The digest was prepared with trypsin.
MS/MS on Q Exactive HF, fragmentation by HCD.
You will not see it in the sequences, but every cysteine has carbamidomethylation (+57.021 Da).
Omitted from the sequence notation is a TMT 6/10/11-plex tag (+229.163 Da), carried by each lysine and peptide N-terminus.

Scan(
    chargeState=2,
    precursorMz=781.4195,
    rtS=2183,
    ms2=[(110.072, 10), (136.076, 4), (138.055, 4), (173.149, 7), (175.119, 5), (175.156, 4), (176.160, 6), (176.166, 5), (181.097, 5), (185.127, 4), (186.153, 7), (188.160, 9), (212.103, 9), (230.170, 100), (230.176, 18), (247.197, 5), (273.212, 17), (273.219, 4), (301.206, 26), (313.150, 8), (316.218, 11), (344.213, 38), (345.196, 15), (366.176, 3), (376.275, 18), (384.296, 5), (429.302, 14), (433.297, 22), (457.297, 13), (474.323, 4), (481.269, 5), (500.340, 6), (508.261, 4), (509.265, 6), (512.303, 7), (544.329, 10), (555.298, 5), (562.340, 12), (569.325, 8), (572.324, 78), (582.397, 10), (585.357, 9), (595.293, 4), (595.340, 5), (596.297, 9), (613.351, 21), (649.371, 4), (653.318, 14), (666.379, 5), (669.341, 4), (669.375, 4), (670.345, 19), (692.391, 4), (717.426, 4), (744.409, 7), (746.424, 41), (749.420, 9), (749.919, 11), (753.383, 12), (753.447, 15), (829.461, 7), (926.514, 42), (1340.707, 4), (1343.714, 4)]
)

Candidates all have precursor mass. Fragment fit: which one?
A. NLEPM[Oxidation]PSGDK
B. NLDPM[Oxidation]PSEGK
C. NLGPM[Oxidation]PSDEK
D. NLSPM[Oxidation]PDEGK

Candidate B.

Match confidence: secure, 99%
Peak annotations: tag ion (230.170), a1 (316.218), b1 (344.213), y1 (376.275), a2 (429.302), y2 (433.297), b2 (457.297), a3 (544.329), b3-NH3 (555.298), y3 (562.340), b3 (572.324), y4 (649.371), b4 (669.375), y5 (746.424), precursor-CH4SO 2+ (749.420), precursor-CH4SO 2+ 13C (749.919), y6-CH4SO (829.461), y7-CH4SO (926.514)